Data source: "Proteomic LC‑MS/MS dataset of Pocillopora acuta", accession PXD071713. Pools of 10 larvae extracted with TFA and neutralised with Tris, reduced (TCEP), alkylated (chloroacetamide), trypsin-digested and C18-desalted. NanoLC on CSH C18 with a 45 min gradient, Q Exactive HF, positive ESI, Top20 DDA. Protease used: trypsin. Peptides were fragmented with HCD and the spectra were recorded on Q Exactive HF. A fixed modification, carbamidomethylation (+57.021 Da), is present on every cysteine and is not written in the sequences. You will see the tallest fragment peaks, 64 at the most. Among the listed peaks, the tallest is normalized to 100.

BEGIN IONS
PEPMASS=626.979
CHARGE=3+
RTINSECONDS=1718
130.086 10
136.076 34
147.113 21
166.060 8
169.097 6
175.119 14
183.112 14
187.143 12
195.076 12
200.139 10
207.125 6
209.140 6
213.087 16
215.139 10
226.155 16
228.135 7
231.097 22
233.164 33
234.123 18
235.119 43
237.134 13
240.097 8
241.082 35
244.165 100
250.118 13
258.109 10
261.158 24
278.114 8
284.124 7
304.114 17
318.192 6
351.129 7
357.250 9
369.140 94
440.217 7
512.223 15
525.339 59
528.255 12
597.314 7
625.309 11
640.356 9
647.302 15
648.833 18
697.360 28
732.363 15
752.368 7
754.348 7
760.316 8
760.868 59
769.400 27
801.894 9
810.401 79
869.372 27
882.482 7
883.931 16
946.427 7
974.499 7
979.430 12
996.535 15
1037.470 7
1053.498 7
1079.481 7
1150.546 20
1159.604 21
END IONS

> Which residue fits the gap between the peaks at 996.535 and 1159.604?
The gap comes to 163.069. The residue that fits is tyrosine (Y), residue mass 163.063.

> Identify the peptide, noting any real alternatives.
1. EEQVPHYNIEDPALPK, secure, 98%

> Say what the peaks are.
y1 147.113
y2 244.165
y3 357.250
y5 525.339
y7 769.400
y8 882.482
y9 996.535
y10 1159.604
y11^2 648.833
y12^2 697.360
y1-NH3 130.086
y2-H2O 226.155
b2-H2O 241.082
b3-H2O 369.140
b8-H2O 979.430
a2 231.097
int PA 169.097
int QV-CO 200.139
int PH-CO 207.125
int DP 213.087
int QV 228.135
int PH 235.119
int EQ-H2O 240.097
int YN-CO 250.118
int EQ 258.109
int YN 278.114
int DPA 284.124
int PHYN 512.223
int HYNI 528.255
int PHYNI 625.309
int PHYNIE 754.348
imm Y 136.076

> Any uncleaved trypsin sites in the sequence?
No missed cleavages.

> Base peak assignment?
The ion y2 gives the peak at m/z 244.165; it corresponds to the last 2 residues (PK), charge 1+.